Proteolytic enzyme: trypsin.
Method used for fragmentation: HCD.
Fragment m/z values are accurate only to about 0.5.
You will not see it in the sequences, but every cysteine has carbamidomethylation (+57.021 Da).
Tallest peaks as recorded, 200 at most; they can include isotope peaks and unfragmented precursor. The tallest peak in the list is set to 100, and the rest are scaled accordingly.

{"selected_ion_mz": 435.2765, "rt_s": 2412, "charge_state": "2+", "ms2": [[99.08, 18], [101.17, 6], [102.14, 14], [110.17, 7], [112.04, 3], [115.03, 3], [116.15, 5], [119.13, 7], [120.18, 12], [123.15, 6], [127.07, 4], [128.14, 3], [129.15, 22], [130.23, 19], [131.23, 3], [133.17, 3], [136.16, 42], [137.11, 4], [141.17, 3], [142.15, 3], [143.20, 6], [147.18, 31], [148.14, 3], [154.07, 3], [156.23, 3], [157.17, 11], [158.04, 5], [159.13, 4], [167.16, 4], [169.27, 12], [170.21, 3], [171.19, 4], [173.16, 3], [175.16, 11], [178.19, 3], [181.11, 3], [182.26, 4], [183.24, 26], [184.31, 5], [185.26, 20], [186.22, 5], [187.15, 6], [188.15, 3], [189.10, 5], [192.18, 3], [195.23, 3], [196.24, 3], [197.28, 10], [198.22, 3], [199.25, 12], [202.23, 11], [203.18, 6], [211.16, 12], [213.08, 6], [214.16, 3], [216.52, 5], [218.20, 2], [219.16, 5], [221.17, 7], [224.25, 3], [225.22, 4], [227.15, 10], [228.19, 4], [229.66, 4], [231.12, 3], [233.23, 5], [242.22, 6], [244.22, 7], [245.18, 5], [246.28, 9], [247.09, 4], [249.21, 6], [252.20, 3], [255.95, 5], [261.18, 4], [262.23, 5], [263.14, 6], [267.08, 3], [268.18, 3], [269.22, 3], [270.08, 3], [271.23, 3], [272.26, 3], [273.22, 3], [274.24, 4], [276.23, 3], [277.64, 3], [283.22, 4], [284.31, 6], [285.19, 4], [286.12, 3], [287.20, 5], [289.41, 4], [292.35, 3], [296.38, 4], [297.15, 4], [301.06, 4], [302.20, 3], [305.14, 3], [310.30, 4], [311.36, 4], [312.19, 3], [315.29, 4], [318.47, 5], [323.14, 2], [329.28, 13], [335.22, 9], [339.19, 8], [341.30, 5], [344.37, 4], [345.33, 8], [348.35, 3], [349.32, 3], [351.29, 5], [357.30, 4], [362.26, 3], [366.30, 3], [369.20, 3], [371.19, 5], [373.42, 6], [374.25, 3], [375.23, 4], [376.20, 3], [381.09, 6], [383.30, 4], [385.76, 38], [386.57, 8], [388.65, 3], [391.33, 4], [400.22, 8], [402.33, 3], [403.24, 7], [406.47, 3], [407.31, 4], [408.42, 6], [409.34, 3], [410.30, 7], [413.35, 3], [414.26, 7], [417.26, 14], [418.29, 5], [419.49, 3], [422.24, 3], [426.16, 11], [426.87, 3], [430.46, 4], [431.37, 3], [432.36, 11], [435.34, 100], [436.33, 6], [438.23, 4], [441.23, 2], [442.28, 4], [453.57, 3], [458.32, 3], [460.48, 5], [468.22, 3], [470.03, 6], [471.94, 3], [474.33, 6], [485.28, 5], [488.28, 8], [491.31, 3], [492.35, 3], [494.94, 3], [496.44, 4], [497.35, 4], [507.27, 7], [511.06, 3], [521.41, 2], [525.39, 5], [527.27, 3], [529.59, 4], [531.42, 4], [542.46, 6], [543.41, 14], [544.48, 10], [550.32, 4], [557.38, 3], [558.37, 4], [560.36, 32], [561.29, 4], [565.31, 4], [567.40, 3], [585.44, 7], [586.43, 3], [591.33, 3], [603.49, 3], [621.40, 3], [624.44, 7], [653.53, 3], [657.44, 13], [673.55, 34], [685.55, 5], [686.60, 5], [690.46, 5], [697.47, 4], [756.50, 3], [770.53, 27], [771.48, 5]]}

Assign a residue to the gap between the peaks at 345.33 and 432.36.
A difference of 87.03 is observed; it matches serine (S), residue mass 87.03.

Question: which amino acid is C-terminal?
Lysine, K.

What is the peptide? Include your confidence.
VPLQSVVK
Reliability: 99%
Competing matches: none found

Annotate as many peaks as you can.
147.18 = y(1), 246.28 = y(2), 345.33 = y(3), 432.36 = y(4), 560.36 = y(5), 673.55 = y(6), 770.53 = y(7), 385.76 = y(7)++, 310.30 = b(3), 438.23 = b(4), 525.39 = b(5), 624.44 = b(6), 129.15 = y(1)-H2O, 292.35 = b(3)-H2O, 561.29 = y(5) isotope, 771.48 = y(7) isotope

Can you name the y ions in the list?
y1, y2, y3, y4, y5, y6 and y7.

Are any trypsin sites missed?
No.